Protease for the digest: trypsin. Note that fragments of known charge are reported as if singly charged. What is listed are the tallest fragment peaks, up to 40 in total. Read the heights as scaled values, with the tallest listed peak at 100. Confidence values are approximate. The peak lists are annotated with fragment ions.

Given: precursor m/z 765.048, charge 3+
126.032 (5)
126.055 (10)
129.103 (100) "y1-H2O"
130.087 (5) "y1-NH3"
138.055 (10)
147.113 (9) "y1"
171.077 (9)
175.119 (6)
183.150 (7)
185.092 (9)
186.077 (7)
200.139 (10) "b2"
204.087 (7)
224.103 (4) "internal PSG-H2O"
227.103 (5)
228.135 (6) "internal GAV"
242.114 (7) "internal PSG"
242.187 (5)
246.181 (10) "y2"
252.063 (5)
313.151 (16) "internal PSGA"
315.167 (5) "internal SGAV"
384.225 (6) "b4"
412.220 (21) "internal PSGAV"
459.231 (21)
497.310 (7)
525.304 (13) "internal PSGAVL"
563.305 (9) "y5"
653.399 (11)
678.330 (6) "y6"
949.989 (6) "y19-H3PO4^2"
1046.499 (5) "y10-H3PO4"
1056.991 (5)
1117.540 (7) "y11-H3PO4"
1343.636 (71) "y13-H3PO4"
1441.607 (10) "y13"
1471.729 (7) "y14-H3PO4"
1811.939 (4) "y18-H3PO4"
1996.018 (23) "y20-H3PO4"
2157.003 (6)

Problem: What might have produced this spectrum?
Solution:
* AKPSGAVLKPEAGS[Phospho]EIDSTEVK, confident

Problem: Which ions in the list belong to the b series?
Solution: b2 and b4.